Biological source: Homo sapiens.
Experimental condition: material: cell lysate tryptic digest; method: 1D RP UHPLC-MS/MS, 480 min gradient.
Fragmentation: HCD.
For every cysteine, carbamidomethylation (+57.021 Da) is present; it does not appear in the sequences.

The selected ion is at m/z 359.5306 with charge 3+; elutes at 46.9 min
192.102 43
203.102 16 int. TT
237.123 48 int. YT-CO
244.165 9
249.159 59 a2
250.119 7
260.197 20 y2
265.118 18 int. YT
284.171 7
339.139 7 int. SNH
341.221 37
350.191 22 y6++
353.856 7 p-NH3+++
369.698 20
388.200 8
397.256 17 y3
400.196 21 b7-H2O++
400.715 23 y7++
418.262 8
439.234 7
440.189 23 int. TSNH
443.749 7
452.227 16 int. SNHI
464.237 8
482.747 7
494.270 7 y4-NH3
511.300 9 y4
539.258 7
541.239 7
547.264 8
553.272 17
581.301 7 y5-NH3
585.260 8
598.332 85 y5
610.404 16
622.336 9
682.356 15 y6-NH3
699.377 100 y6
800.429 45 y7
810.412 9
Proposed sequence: IYTTSNHIK
Estimated confidence: 99%
Other candidates: n/a
Mods: none | Matched intensity: 69% | Bonds covered: 6 of 8 | Observed mass: 1075.570 Da | Order not fixed by the main ion series: I1-Y2, I8-K9